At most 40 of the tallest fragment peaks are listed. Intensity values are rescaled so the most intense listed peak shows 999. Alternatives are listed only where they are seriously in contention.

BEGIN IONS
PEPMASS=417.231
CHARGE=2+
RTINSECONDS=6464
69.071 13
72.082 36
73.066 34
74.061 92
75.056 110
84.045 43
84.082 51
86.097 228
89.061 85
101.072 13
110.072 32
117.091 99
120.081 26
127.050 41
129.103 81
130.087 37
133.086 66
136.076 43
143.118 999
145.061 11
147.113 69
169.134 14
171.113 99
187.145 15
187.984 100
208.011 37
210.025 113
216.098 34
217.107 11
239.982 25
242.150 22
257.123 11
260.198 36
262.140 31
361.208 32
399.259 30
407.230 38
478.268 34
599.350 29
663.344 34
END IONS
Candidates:
1) GIANAM[Oxidation]LK (99%)
PTMs: oxidation on M6 | Molecular formula: C35H64N10O11S | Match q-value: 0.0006 | Source protein: 6,7-dimethyl-8-ribityllumazine synthase (ribH, A0A0M8NRW7) | Position in protein: 100-107 | Protein's organism: Helicobacter pylori | Order taken from the database: G1-I2
Fragment ions: 143.118 is a(2)+, 86.097 is immonium L/I, 171.113 is b(2)+, 129.103 is y(1)-H2O+, 147.113 is y(1)+, 84.082 is immonium K-NH3, 407.230 is y(3)+, 130.087 is y(1)-NH3+, 260.198 is y(2)+, 663.344 is y(6)+, 478.268 is y(4)+, 599.350 is y(6)-CH4SO+, 242.150 is b(3)+, 257.123 is internal ANA

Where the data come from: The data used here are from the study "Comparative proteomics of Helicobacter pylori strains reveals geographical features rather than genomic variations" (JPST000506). Sample conditions: organism: Helicobacter pylori. Digestion enzyme: trypsin.